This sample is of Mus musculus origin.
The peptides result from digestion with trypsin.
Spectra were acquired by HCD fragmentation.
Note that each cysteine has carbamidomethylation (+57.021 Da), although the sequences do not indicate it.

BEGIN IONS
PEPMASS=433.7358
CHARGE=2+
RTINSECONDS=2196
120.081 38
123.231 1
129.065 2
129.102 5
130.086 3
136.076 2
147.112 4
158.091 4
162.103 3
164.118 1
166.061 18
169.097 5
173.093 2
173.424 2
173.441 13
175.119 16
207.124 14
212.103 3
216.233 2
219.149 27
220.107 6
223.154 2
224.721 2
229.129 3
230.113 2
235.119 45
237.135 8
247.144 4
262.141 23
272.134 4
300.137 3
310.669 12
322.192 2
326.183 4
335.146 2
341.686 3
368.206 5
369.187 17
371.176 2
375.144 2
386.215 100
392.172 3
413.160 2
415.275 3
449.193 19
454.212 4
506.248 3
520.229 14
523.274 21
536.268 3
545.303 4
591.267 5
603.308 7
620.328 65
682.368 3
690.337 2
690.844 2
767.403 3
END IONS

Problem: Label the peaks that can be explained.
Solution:
- y1 +R, 175.119
- y3 +PN, 386.215
- y4 +H, 523.274
- y4++, 262.141
- y5 +P, 620.328
- y5++, 310.669
- y6 +F, 767.403
- b2 +VF, 247.144
- y1-NH3, 158.091
- y2-NH3, 272.134
- y3-H2O, 368.206
- y3-NH3, 369.187
- y4-NH3, 506.248
- b3-H2O, 326.183
- a2, 219.149
- internal PH-CO, 207.124
- internal PN, 212.103
- internal PH, 235.119
- imm(F), 120.081

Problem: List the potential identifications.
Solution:
1. VFPHPNR: 99%